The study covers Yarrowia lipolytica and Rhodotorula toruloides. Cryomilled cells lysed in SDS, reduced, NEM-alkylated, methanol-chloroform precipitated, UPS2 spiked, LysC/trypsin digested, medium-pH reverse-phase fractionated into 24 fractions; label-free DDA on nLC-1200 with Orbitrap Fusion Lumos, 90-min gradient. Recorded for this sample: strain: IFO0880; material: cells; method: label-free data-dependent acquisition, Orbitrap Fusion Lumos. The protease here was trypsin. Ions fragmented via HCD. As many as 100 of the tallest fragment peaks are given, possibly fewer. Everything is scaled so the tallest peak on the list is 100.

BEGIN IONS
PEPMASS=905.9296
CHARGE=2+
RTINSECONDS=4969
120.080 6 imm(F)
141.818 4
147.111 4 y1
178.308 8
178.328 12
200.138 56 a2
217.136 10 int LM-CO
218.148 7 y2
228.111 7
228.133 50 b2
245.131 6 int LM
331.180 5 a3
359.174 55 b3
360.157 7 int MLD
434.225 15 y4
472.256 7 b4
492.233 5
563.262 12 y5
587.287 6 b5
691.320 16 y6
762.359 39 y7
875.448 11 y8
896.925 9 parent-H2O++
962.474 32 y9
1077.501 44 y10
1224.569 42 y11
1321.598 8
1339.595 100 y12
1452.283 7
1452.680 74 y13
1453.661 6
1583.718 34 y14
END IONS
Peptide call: NLMLDFDSLAQESEAK (99%)
Modifications: none | Elemental formula: C77H123N19O29S | Intensity explained: 92% | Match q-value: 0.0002 | Observed mass: 1809.845 Da